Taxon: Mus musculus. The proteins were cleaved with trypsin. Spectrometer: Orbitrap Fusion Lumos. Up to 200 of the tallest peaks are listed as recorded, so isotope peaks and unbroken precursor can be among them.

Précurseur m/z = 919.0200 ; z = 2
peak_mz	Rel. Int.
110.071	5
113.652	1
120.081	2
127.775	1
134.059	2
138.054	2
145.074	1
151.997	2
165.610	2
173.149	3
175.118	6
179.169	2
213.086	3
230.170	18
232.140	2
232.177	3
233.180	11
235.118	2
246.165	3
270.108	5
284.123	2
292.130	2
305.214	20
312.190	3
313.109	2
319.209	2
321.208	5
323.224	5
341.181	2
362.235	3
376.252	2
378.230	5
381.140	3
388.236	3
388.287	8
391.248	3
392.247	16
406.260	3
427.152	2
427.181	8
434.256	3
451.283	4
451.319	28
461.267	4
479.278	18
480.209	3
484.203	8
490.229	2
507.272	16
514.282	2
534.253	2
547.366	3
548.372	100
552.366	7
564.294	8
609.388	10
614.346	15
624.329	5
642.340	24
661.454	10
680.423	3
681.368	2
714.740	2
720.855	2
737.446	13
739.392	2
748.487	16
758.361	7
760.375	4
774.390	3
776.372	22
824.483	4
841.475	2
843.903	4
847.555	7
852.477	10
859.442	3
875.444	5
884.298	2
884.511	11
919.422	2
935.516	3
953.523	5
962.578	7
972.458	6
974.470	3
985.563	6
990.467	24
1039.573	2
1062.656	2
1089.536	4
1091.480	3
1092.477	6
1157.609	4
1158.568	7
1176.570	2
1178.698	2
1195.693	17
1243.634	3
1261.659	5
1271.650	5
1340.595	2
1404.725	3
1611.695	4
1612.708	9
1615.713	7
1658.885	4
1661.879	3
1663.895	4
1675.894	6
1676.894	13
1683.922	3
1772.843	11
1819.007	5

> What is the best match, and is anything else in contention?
{"(+304.21)-SSYPLTFGAGTK(+304.21)": "99%"}

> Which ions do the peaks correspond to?
imm. F = 120.081, tag ion = 305.214, PLT internal = 312.190, b1 = 392.247, a2 = 451.283, y1 = 451.319, b2-H2O = 461.267, b2 = 479.278, y2 = 552.366, y3 = 609.388, a3 = 614.346, b3-H2O = 624.329, b3 = 642.340, y4 = 680.423, y5 = 737.446, b4 = 739.392, a5 = 824.483, b5 = 852.477, y6 = 884.511, b6-H2O = 935.516, b6 = 953.523, y7 = 985.563, b8 = 1157.609, y9 = 1195.693